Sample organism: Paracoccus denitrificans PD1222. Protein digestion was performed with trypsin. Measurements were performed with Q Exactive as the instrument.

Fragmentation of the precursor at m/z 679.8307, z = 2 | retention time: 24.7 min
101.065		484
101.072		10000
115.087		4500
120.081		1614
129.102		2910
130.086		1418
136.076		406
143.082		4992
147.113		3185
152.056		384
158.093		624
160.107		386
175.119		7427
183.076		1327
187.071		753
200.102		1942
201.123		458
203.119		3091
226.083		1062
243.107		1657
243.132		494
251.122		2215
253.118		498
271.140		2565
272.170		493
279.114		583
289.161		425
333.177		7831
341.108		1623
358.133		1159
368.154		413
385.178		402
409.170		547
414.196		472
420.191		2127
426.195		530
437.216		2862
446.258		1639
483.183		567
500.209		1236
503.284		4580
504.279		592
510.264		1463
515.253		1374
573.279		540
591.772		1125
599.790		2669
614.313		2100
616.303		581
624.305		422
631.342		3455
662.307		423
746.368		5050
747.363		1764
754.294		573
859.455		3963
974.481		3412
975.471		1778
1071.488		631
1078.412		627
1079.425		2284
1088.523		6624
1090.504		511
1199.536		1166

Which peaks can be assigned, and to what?
y1 147.113
y3 333.177
y4 446.258
y5 503.284
y6 631.342
y7 746.368
y8 859.455
y9 974.481
y10 1088.523
b2 143.082
b3 271.140
b5 500.209
y1-H2O 129.102
y1-NH3 130.086
y6-NH3 614.313
y10-NH3 1071.488
y11-H2O^2 599.790
b4-NH3 368.154
b5-NH3 483.183
a2 115.087
internal GE 187.071
internal AQ 200.102
internal QN 243.107
internal QND 358.133
internal LDQG 414.196
imm Q 101.072

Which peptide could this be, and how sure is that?
AAQNDLDQGIGEK (prob. 99%)

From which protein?
Cysteine desulfurase (Pden_3963, A1B935), residues 216 to 228.